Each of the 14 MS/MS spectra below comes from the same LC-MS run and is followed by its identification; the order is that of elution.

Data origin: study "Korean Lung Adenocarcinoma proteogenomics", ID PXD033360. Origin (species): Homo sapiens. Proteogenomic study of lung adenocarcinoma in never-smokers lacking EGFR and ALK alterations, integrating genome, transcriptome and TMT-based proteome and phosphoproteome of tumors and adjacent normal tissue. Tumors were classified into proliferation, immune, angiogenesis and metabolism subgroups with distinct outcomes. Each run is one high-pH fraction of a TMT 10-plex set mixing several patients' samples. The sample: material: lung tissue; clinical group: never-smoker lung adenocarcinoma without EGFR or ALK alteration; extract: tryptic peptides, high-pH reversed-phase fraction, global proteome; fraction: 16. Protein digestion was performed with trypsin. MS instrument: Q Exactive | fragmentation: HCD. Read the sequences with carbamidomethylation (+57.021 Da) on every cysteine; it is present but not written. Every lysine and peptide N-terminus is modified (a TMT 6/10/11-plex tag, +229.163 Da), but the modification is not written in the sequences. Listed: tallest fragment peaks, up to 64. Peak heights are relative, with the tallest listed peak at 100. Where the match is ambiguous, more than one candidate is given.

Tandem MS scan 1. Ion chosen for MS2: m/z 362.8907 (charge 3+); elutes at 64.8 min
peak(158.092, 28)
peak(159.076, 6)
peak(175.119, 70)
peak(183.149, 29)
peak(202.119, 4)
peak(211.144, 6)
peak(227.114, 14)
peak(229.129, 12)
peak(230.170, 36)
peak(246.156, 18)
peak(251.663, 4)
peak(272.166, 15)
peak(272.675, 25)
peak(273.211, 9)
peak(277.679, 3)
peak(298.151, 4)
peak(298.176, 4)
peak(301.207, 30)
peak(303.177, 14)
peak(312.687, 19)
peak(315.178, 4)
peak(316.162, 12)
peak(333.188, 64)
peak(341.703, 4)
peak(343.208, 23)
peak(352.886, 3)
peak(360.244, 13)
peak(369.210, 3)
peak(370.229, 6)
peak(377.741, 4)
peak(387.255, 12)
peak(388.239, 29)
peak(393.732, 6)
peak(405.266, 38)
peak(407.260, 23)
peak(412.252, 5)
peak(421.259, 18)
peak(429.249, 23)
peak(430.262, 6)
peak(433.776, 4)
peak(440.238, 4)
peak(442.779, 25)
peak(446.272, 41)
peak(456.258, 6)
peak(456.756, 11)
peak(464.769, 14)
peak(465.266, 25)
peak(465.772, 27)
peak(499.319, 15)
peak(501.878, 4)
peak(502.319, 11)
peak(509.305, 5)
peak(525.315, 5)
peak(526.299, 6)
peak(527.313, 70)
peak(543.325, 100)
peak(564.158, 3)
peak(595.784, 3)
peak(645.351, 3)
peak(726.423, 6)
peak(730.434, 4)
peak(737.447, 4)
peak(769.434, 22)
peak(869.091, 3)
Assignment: ASRPLSAR
How sure: 0.99
Not ruled out: none
Formula: C43[13C]4H84N15[15N]O13
Intensity explained: 70%
Fragment ions:
175.119 y1 +R
246.156 y2 +A
333.188 y3 +S
446.272 y4 +L
543.325 y5 +P
272.166 y5++
393.732 y7++ +SR
301.207 b1 +A
388.239 b2 +S
272.675 b3++ +R
377.741 b5++ +PL
421.259 b6++ +S
158.092 y1-NH3
229.129 y2-NH3
315.178 y3-H2O
316.162 y3-NH3
429.249 y4-NH3
525.315 y5-H2O
526.299 y5-NH3
341.703 y6-NH3++
769.434 y7-NH3
370.229 b2-H2O
527.313 b3-NH3
312.687 b4-NH3++
737.447 b5-NH3
412.252 b6-H2O++
273.211 a1
360.244 a2
159.076 SA internal
183.149 PL-CO internal
211.144 PL internal
298.176 PLS internal
369.210 PLSA internal
230.170 tag ion

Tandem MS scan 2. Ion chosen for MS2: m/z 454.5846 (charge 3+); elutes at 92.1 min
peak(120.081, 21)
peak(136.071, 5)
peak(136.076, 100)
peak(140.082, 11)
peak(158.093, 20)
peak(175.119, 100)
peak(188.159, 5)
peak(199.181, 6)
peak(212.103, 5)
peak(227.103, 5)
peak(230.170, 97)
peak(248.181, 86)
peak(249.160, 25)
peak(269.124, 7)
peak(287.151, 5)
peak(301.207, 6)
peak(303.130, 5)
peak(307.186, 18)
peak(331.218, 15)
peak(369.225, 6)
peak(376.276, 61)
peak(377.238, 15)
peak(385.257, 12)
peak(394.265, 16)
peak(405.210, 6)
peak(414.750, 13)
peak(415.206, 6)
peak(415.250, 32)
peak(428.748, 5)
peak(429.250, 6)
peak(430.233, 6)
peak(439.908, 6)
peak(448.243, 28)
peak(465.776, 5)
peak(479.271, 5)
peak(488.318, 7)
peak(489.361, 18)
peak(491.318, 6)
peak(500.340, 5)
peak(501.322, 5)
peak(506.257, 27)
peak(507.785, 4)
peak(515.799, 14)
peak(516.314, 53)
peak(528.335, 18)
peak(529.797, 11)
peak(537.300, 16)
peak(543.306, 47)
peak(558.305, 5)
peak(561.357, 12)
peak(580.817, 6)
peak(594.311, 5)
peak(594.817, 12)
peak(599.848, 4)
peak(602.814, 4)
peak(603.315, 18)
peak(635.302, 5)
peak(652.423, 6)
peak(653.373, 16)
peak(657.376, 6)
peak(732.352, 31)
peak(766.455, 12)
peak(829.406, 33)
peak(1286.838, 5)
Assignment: FRPPETTER
How sure: 0.99
Not ruled out: none
Formula: C57[13C]4H97N16[15N]O18
Intensity explained: 38%
Fragment ions:
175.119 y1 +R
405.210 y3 +TE
506.257 y4 +T
635.302 y5 +E
732.352 y6 +P
829.406 y7 +P
415.206 y7++
377.238 b1 +F
428.748 b5++
479.271 b6++ +T
529.797 b7++ +T
158.093 y1-NH3
516.314 b2-NH3
307.186 b3-NH3++
120.081 Imm-F
230.170 tag ion

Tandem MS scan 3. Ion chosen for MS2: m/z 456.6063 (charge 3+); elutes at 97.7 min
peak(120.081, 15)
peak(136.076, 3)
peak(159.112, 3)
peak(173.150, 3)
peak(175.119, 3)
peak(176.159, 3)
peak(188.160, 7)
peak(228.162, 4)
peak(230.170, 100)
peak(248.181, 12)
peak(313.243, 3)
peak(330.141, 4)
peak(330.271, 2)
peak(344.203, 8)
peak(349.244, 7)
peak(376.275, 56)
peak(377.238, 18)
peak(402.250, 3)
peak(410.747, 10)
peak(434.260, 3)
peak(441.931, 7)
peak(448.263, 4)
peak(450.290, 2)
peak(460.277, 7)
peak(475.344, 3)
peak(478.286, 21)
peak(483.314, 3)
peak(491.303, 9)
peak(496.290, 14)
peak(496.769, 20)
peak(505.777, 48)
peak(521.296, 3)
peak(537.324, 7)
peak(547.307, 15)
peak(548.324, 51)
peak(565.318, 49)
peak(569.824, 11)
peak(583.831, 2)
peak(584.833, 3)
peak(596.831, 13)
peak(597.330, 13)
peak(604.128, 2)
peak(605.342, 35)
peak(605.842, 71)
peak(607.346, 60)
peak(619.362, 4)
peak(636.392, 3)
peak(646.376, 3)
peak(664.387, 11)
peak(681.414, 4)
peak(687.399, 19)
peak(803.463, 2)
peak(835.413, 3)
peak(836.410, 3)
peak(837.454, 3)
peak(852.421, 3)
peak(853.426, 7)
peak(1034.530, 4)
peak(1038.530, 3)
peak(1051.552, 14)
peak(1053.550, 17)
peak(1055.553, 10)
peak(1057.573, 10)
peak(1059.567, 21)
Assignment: FTSVRGDK
How sure: 0.99
Not ruled out: none
Formula: C55[13C]8H104N14[15N]2O17
Intensity explained: 51%
Fragment ions:
376.275 y1 +K
491.303 y2 +D
548.324 y3 +G
402.250 y5++ +VR
496.290 y7++ +TS
377.238 b1 +F
478.286 b2 +T
565.318 b3 +S
664.387 b4 +V
410.747 b5++ +R
496.769 b7++ +GD
687.399 y4-NH3
344.203 y4-NH3++
460.277 b2-H2O
547.307 b3-H2O
646.376 b4-H2O
803.463 b5-NH3
349.244 a1
450.290 a2
537.324 a3
636.392 a4
120.081 Imm-F
230.170 tag ion

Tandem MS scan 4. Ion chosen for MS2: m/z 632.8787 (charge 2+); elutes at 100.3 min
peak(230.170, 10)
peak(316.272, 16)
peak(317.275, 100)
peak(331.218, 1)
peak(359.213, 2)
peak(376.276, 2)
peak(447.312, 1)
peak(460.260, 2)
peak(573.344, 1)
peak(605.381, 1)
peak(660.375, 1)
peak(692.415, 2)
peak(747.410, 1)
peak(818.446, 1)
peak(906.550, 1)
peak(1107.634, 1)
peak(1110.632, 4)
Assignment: ETLSSAAK
How sure: 0.90
Not ruled out: none
Formula: C49[13C]8H99N11[15N]2O18
Intensity explained: 18%
Fragment ions:
376.276 y1 +K
447.312 y2 +A
605.381 y4 +SA
692.415 y5 +S
906.550 y7 +TL
359.213 b1 +E
460.260 b2 +T
573.344 b3 +L
660.375 b4 +S
747.410 b5 +S
818.446 b6 +A
331.218 a1
230.170 tag ion

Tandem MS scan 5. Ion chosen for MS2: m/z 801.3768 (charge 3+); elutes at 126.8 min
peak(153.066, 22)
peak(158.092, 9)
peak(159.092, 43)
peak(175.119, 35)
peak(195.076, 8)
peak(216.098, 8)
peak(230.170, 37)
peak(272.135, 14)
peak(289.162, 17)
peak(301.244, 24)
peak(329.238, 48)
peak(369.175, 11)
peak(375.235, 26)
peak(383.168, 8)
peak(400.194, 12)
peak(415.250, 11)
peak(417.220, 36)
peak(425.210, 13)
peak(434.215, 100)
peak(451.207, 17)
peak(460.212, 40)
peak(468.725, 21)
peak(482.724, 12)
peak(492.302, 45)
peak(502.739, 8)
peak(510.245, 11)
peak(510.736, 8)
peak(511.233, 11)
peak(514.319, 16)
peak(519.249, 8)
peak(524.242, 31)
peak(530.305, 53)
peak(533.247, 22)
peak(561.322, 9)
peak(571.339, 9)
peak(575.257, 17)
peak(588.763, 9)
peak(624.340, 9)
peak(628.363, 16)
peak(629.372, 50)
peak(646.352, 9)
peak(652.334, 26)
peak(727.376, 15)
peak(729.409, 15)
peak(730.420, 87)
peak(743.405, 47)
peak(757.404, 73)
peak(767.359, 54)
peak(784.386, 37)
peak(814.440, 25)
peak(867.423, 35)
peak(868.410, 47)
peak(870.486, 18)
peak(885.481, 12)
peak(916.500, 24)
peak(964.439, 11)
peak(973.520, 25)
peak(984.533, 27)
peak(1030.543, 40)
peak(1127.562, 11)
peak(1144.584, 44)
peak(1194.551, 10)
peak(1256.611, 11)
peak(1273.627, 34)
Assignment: VYCDM(ox)NTENGGWTVIQNR
How sure: 0.99
Not ruled out: none
Formula: C98[13C]4H157N28[15N]O34S2
Intensity explained: 49%
Fragment ions:
175.119 y1 +R
289.162 y2 +N
417.220 y3 +Q
530.305 y4 +I
629.372 y5 +V
730.420 y6 +T
916.500 y7 +W
973.520 y8 +G
1030.543 y9 +G
1144.584 y10 +N
1273.627 y11 +E
329.238 b1 +V
492.302 b2 +Y
652.334 b3 +C
767.359 b4 +D
158.092 y1-NH3
272.135 y2-NH3
400.194 y3-NH3
1127.562 y10-NH3
1256.611 y11-NH3
964.439 b6-CH4SO
301.244 a1
624.340 a3
216.098 NT internal
159.092 Imm-W
230.170 tag ion

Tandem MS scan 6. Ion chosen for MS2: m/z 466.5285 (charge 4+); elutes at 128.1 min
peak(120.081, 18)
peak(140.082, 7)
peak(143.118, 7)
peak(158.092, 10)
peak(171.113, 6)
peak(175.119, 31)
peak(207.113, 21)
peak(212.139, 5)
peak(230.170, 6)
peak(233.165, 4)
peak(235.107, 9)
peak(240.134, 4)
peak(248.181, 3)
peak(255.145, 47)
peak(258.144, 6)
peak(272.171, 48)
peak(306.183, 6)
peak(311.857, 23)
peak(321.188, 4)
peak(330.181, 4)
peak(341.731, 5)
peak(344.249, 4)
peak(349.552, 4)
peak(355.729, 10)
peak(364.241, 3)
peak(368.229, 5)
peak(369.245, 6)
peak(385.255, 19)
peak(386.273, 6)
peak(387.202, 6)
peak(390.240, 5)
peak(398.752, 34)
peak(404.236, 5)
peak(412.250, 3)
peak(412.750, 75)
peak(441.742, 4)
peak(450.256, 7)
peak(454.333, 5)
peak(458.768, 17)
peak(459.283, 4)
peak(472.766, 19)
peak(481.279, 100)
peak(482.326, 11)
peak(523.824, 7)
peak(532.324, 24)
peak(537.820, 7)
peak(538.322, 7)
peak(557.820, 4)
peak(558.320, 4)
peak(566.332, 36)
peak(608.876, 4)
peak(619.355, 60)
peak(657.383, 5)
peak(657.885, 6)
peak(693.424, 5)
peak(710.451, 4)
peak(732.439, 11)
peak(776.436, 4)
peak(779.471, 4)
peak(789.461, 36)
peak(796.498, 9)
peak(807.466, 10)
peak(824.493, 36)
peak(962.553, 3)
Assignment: RLPNNHIGISFIPR
How sure: 0.99
Not ruled out: none
Formula: C82[13C]4H140N25[15N]O20
Intensity explained: 80%
Fragment ions:
175.119 y1 +R
272.171 y2 +P
385.255 y3 +I
532.324 y4 +F
619.355 y5 +S
732.439 y6 +I
789.461 y7 +G
386.273 b1 +R
710.451 b4 +LPN
355.729 b4++
824.493 b5 +N
412.750 b5++
481.279 b6++ +H
321.188 b6+++
537.820 b7++ +I
566.332 b8++ +G
158.092 y1-NH3
255.145 y2-NH3
368.229 y3-NH3
482.326 b2-NH3
693.424 b4-NH3
807.466 b5-NH3
404.236 b5-NH3++
472.766 b6-NH3++
557.820 b8-NH3++
657.383 b10-H2O++
796.498 a5
143.118 IG-CO internal
171.113 IG internal
207.113 SF-CO internal
235.107 SF internal
240.134 GIS-H2O internal
258.144 GIS internal
120.081 Imm-F
230.170 tag ion
538.322 b7++ 13C
558.320 b8-NH3++ 13C
657.885 b10-H2O++ 13C

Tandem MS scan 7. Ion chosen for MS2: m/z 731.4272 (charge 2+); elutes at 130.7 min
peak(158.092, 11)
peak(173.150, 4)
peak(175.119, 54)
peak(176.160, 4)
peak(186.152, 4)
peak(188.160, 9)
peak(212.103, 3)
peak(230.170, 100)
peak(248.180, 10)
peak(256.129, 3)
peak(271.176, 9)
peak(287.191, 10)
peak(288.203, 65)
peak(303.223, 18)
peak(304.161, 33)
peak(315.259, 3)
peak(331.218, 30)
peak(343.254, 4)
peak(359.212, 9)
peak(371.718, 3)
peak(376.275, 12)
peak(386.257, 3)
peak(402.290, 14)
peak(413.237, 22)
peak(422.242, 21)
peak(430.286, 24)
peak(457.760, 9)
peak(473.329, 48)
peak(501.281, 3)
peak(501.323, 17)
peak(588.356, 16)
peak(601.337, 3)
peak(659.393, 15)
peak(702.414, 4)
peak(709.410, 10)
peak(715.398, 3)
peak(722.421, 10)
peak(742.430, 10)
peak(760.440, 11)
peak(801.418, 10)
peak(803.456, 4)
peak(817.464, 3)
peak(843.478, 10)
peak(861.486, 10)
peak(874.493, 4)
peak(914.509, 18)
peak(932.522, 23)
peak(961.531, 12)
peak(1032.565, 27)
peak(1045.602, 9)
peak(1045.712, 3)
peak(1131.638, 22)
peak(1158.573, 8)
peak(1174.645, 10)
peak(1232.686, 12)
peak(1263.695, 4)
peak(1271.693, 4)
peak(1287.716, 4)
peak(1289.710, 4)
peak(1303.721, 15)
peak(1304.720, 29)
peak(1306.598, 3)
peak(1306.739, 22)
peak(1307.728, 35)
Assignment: TVASATTAIEIR
How sure: 0.99
Not ruled out: none
Formula: C60[13C]4H113N16[15N]O21
Intensity explained: 64%
Fragment ions:
175.119 y1 +R
288.203 y2 +I
702.414 y6
803.456 y7 +T
874.493 y8 +A
961.531 y9 +S
1032.565 y10 +A
1131.638 y11 +V
331.218 b1 +T
430.286 b2 +V
501.323 b3 +A
588.356 b4 +S
659.393 b5 +A
760.440 b6 +T
861.486 b7 +T
932.522 b8 +A
1045.602 b9 +I
1174.645 b10 +E
158.092 y1-NH3
271.176 y2-NH3
742.430 b6-H2O
843.478 b7-H2O
914.509 b8-H2O
303.223 a1
402.290 a2
473.329 a3
722.421 p-H2O++
230.170 tag ion

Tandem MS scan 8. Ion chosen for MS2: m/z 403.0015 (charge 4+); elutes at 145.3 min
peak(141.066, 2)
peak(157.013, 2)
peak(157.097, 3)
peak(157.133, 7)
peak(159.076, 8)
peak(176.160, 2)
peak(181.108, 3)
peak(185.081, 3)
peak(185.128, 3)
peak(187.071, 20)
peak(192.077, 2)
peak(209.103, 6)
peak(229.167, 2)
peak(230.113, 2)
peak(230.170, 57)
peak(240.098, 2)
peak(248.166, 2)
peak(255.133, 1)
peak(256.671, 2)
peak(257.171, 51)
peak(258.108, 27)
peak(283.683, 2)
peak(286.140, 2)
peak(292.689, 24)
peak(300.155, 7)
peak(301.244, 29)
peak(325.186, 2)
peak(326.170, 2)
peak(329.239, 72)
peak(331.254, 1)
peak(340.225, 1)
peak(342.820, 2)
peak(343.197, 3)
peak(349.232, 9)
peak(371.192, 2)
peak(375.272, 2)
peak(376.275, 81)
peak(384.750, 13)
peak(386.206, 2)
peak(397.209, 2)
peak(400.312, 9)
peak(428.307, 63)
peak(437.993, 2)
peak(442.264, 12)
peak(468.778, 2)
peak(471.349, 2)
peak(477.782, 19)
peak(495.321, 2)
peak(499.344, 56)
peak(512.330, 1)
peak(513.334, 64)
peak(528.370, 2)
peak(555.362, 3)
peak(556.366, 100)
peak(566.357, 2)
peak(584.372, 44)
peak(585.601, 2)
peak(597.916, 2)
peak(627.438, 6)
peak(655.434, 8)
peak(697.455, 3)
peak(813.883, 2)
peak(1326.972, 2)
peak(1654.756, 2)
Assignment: ALGSLPSGLAHK
How sure: 0.90
Not ruled out: none
Formula: C67[13C]8H127N17[15N]2O19
Intensity explained: 39%
Fragment ions:
376.275 y1 +K
513.334 y2 +H
257.171 y2++
584.372 y3 +A
292.689 y3++
697.455 y4 +L
349.232 y4++
495.321 y2-H2O
566.357 y3-H2O
230.170 tag ion

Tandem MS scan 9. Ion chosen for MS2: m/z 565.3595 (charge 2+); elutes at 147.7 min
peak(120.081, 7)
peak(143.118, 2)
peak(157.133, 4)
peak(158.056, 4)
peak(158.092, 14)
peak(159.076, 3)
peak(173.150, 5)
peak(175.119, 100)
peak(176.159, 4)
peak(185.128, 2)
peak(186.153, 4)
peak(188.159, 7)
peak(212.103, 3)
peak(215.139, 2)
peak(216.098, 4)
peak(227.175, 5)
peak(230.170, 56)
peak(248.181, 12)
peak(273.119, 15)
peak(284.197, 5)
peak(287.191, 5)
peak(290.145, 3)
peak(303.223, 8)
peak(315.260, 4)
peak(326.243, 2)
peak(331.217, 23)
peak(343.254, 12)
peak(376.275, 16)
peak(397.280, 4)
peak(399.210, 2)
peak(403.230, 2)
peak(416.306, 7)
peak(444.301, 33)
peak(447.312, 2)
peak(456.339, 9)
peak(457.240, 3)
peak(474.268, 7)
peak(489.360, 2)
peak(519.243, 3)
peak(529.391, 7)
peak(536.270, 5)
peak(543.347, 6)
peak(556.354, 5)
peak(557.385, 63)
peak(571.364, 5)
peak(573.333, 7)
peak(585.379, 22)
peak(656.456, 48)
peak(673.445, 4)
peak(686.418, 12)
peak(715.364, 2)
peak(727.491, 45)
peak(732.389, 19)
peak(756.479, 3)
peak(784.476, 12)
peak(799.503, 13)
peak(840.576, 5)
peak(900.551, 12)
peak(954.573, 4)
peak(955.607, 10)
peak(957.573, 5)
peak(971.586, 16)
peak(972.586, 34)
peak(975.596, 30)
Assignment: TLLVAIDR
How sure: 0.99
Not ruled out: none
Formula: C48[13C]4H93N12[15N]O14
Intensity explained: 64%
Fragment ions:
175.119 y1 +R
290.145 y2 +D
403.230 y3 +I
474.268 y4 +A
573.333 y5 +V
686.418 y6 +L
799.503 y7 +L
331.217 b1 +T
444.301 b2 +L
557.385 b3 +L
656.456 b4 +V
727.491 b5 +A
840.576 b6 +I
955.607 b7 +D
158.092 y1-NH3
273.119 y2-NH3
457.240 y4-NH3
303.223 a1
416.306 a2
529.391 a3
556.354 p-H2O++
157.133 AI-CO internal
185.128 AI internal
227.175 LL internal
284.197 LVA internal
326.243 LLV internal
397.280 LLVA internal
230.170 tag ion

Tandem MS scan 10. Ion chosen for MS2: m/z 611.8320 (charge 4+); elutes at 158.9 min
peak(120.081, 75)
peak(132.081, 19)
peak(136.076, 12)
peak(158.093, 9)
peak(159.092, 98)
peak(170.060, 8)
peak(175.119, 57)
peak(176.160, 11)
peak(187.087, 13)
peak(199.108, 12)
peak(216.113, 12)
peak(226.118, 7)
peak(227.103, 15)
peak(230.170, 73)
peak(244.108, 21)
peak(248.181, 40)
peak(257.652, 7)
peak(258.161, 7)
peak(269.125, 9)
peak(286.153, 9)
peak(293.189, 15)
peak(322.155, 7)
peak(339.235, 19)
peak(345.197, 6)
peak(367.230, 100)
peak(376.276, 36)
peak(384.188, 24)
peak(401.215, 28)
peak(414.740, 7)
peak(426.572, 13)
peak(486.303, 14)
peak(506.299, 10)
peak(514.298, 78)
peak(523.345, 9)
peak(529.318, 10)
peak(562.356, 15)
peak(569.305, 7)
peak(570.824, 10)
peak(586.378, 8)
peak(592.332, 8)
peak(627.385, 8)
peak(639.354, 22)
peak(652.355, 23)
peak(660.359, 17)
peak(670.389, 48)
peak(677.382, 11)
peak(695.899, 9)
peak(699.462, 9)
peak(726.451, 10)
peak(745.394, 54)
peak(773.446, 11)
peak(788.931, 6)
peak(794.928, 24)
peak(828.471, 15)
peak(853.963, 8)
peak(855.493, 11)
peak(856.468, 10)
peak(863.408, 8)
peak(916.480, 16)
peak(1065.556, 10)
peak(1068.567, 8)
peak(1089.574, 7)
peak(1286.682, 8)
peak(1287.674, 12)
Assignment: HFVGWVWYEREVILPER
How sure: 0.99
Not ruled out: none
Formula: C115[13C]4H171N28[15N]O27
Intensity explained: 69%
Fragment ions:
175.119 y1 +R
401.215 y3 +PE
627.385 y5 +IL
726.451 y6 +V
855.493 y7 +E
506.299 y8++ +R
570.824 y9++ +E
652.355 y10++ +Y
745.394 y11++ +W
794.928 y12++ +V
916.480 y14++ +GW
367.230 b1 +H
514.298 b2 +F
257.652 b2++
670.389 b4 +VG
856.468 b5 +W
158.093 y1-NH3
286.153 y2-H2O
384.188 y3-NH3
339.235 a1
486.303 a2
828.471 a5
199.108 PE-CO internal
216.113 GW-CO internal
227.103 PE internal
244.108 GW internal
120.081 Imm-F
136.076 Imm-Y
159.092 Imm-W
230.170 tag ion

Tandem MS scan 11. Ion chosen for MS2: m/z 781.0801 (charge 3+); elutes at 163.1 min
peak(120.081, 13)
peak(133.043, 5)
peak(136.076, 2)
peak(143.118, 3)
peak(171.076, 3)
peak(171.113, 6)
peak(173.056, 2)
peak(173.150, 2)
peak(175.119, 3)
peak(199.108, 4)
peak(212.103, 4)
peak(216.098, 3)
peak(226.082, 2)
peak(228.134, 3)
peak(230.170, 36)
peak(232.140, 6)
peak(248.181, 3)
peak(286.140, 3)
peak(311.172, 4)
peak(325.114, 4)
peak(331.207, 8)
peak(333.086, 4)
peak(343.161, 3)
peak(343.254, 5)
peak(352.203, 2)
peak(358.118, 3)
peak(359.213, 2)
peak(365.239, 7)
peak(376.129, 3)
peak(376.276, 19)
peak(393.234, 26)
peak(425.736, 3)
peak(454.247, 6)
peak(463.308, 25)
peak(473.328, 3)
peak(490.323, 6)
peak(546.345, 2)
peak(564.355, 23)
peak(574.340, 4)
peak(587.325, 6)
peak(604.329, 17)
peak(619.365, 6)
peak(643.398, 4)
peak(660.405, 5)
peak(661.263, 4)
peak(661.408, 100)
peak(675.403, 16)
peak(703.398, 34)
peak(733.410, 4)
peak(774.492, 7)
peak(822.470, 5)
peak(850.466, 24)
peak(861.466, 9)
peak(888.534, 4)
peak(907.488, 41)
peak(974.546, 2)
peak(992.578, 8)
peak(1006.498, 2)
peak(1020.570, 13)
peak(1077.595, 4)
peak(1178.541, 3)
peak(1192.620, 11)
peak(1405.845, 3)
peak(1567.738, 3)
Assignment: YPNVFGIGDCTNLPTSK
How sure: 0.99
Not ruled out: none
Formula: C99[13C]8H167N23[15N]2O31S
Intensity explained: 84%
Fragment ions:
376.276 y1 +K
463.308 y2 +S
564.355 y3 +T
661.408 y4 +P
331.207 y4++
774.492 y5 +L
888.534 y6 +N
393.234 b1 +Y
604.329 b3 +PN
703.398 b4 +V
850.466 b5 +F
907.488 b6 +G
1020.570 b7 +I
1077.595 b8 +G
1192.620 b9 +D
1567.738 b12 +CTN
546.345 y3-H2O
643.398 y4-H2O
365.239 a1
675.403 a4
822.470 a5
992.578 a7
143.118 GI-CO internal
171.113 GI internal
173.056 GD internal
199.108 PT internal
212.103 PN internal
216.098 TN internal
228.134 NL internal
286.140 IGD internal
311.172 PNV internal
333.086 GDC internal
343.161 GIGD internal
358.118 CTN-H2O internal
376.129 CTN internal
120.081 Imm-F
133.043 Imm-C(cam)
136.076 Imm-Y
230.170 tag ion

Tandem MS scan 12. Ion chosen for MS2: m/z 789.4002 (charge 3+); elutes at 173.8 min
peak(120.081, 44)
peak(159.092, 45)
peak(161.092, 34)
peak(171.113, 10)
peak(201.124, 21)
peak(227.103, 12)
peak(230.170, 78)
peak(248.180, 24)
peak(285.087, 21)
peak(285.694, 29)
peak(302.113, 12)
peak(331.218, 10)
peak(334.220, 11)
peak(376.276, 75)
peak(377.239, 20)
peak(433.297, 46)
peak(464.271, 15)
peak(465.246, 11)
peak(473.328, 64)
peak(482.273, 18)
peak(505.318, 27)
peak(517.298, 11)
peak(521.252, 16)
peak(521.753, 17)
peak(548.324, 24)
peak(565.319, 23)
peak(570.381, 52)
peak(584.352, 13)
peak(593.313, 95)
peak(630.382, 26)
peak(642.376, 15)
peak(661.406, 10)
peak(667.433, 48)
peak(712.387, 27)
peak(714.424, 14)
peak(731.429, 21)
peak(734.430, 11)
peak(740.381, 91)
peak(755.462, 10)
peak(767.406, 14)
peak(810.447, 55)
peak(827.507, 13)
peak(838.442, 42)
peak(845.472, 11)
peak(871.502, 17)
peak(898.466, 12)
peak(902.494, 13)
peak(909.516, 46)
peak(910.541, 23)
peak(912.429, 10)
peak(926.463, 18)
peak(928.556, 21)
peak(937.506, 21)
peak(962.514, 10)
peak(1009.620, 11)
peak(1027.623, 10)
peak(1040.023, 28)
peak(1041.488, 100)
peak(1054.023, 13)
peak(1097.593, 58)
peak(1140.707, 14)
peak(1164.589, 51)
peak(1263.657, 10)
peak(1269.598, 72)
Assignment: FSEFWDLDPEVRPTSAVAA
How sure: 0.99
Not ruled out: none
Formula: C106[13C]4H161N24[15N]O33
Intensity explained: 42%
Fragment ions:
161.092 y2 +AA
871.502 y9
1097.593 y11 +PE
377.239 b1 +F
464.271 b2 +S
593.313 b3 +E
740.381 b4 +F
926.463 b5 +W
1041.488 b6 +D
1269.598 b8 +LD
1054.023 b16++
565.319 a3
712.387 a4
898.466 a5
482.273 PEVR internal
120.081 Imm-F
159.092 Imm-W
230.170 tag ion

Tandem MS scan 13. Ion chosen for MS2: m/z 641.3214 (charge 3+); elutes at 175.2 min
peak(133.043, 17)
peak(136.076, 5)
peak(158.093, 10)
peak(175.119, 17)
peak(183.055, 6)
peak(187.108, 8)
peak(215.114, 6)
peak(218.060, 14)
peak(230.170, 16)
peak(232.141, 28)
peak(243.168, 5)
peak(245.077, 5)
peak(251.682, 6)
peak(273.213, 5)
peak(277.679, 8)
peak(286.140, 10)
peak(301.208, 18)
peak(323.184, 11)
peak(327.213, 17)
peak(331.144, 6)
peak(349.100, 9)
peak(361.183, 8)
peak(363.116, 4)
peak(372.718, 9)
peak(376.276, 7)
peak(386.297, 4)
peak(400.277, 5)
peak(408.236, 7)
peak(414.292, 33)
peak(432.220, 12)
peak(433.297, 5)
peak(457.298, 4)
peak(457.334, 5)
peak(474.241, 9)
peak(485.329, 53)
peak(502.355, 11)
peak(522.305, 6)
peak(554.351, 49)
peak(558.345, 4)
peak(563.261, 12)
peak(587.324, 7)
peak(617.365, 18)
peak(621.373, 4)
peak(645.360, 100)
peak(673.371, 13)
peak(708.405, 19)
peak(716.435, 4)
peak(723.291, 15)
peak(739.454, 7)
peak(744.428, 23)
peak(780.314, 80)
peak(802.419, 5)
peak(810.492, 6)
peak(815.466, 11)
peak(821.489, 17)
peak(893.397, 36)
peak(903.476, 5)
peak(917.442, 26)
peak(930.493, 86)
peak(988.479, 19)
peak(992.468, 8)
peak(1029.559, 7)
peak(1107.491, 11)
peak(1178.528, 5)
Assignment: ALACVADVLGCMAEGR
How sure: 0.99
Not ruled out: none
Formula: C76[13C]4H137N22[15N]O25S3
Intensity explained: 69%
Fragment ions:
175.119 y1 +R
232.141 y2 +G
361.183 y3 +E
432.220 y4 +A
563.261 y5 +M
723.291 y6 +C
780.314 y7 +G
893.397 y8 +L
992.468 y9 +V
1107.491 y10 +D
1178.528 y11 +A
301.208 b1 +A
414.292 b2 +L
485.329 b3 +A
645.360 b4 +C
744.428 b5 +V
815.466 b6 +A
930.493 b7 +D
1029.559 b8 +V
158.093 y1-NH3
215.114 y2-NH3
273.213 a1
386.297 a2
457.334 a3
617.365 a4
716.435 a5
218.060 GC internal
286.140 VAD internal
331.144 ACV internal
349.100 GCM internal
363.116 CMA internal
133.043 Imm-C(cam)
230.170 tag ion

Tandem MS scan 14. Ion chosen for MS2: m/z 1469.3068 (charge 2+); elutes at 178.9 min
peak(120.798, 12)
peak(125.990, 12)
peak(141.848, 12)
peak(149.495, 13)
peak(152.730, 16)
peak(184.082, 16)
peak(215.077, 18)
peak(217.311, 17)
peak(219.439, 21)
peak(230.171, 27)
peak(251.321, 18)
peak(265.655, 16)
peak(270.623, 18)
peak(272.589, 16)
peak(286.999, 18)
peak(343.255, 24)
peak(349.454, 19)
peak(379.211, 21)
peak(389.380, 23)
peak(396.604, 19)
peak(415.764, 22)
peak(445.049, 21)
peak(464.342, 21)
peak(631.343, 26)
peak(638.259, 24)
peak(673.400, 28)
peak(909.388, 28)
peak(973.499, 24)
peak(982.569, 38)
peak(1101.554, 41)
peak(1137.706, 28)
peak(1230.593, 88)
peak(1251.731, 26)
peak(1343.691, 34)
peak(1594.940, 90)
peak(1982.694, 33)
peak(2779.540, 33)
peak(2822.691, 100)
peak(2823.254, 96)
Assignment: LQCENVQEIPVFGIVPAIIQTPSR
How sure: 0.90
Not ruled out: none
Formula: C129[13C]4H218N33[15N]O38S
Intensity explained: 36%
Fragment ions:
982.569 y9
1251.731 y12 +GIV
1594.940 y15 +PVF
343.255 b1 +L
631.343 b3 +QC
973.499 b6 +ENV
1101.554 b7 +Q
1230.593 b8 +E
1343.691 b9 +I
230.171 tag ion